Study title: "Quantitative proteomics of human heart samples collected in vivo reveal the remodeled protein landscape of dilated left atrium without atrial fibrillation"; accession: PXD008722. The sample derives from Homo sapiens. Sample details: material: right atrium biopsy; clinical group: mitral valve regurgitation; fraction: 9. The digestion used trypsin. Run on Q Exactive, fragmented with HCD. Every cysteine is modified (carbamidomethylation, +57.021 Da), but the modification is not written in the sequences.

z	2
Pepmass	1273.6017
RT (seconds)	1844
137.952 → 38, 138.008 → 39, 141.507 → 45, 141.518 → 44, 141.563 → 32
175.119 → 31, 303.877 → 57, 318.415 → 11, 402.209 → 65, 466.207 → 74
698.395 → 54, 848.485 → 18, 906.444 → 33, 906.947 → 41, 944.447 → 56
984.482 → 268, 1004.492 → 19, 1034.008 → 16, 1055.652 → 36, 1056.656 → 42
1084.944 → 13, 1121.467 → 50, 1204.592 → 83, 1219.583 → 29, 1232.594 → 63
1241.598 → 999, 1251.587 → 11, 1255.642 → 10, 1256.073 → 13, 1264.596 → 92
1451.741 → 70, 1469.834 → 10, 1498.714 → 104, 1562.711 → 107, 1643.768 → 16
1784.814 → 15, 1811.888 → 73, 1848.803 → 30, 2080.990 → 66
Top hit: KANIRDNGDGTYTVSYLPDM(+15.99)SGR
Probability correct: 0.60
Runners-up: anything else (confidence 0.40)
Peaks accounted for: 175.119 (y1); 402.209 (y4-CH4SO); 466.207 (y4); 698.395 (b6); 984.482 (b9); 1241.598 (p-CH4SO++); 1264.596 (p-H2O++); 1498.714 (y14-CH4SO); 1562.711 (y14); 1784.814 (y17-CH4SO); 1848.803 (y17); 2080.990 (b19)